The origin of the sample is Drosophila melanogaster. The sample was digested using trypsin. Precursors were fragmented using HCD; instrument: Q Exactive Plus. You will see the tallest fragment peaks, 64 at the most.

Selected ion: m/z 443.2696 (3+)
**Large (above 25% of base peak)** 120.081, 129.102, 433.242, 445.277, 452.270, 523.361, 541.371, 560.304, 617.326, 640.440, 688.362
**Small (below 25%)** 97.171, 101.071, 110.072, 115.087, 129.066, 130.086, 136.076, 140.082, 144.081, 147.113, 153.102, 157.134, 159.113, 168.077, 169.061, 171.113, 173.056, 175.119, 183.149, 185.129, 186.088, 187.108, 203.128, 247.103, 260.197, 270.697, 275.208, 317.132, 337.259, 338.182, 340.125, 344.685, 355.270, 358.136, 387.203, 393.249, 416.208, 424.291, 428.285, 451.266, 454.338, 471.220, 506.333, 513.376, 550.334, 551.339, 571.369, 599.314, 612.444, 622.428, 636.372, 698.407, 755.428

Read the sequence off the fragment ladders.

The precursor ion (m/z 443.2696, charge 3+) has a neutral mass of 1326.787 Da.

y-ion ladder, read starting at the C-terminus, from H2O plus a proton (19.018):
y1 147.113: +128.095 = K
y2 260.197: +113.084 = L/I
y4 445.277: +185.080 = maybe A + N, or G + Q; order not shown
y5 560.304: +115.027 = D
y6 617.326: +57.022 = G
y7 688.362: +71.036 = A
End of the y ladder to MH+: 639.43 = an unresolved gap

b ions in order from the N-terminus, measured from a proton (1.007):
b? 355.270: +354.263 = an unresolved gap
b? 454.338: +99.068 = V
b? 541.371: +87.033 = S
b? 640.440: +99.069 = V

Partial sequence: {354.263}VSVAGD{185.080}LK. Any L could be I.

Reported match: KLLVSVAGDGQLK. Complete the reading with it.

- KLL: calculated 354.263, observed 354.263
- GQ: calculated 185.080, observed 185.080
Peptide mass: 1326.787 Da (calculated).

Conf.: confident
Peak labels: immonium Q (101.071), internal AG (129.066), y1-H2O (129.102), y1-NH3 (130.086), y1 (147.113), internal VS-CO (159.113), internal VA (171.113), internal GD (173.056), internal GQ (186.088), internal VS (187.108), y2 (260.197), b3-H2O (337.259), y7²⁺ (344.685), b3 (355.270), internal GDGQ (358.136), y4 (445.277), b4 (454.338), a5 (513.376), b5-H2O (523.361), b5 (541.371), y5 (560.304), y6-H2O (599.314), a6 (612.444), y6 (617.326), b6-H2O (622.428), b6 (640.440), y7 (688.362)